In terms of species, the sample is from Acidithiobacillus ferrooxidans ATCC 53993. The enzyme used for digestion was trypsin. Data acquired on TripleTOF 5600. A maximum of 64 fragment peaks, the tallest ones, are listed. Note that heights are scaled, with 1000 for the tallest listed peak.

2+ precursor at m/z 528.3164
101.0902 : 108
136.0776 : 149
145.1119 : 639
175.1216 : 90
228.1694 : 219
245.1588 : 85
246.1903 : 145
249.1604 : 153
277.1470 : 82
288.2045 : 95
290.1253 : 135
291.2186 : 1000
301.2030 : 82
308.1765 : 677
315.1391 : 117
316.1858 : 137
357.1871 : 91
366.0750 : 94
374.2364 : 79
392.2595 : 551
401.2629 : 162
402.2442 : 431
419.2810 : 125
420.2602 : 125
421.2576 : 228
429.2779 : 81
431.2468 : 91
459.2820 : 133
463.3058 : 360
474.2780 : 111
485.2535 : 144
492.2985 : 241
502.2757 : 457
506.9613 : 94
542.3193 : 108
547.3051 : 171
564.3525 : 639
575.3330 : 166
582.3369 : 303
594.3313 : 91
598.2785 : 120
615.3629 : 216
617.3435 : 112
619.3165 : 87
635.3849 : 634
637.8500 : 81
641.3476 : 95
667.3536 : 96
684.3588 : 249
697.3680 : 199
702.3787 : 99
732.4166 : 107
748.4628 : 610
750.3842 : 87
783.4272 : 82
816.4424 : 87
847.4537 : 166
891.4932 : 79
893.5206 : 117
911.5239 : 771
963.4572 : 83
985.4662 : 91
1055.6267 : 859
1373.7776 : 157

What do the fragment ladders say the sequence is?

A precursor at m/z 528.3164 with charge 2+ means a neutral mass of 1054.618 Da.

y series read C-terminus first; origin at water plus a proton (19.018):
y1 291.2186: +272.2008 = K(+144.10)
y2 392.2595: +101.0409 = T
y3 463.3058: +71.0463 = A
y4 564.3525: +101.0467 = T
y5 635.3849: +71.0324 = A
y6 748.4628: +113.0779 = L/I
Delta mass, final y ion to intact peptide (MH+): 307.16 = Y with the terminal +144.10

b series, read from the N-terminus, beginning at a proton (1.007):
b1 308.1765: +307.1692 = Y with the terminal +144.10
b2 421.2576: +113.0811 = L/I
b3 492.2985: +71.0409 = A

Peptide: (itraq4)-YLATATK(itraq4) | calculated mass: 1054.627 Da. The steps do not tell L from I, so the letters chosen there are not shown by the ladders.

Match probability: 99%
Peak identities:
136.0776	Y immonium
145.1119	whole tag
291.2186	y1
308.1765	b1
392.2595	y2
421.2576	b2
463.3058	y3
474.2780	b3-H2O
492.2985	b3
564.3525	y4
575.3330	b4-H2O
635.3849	y5
748.4628	y6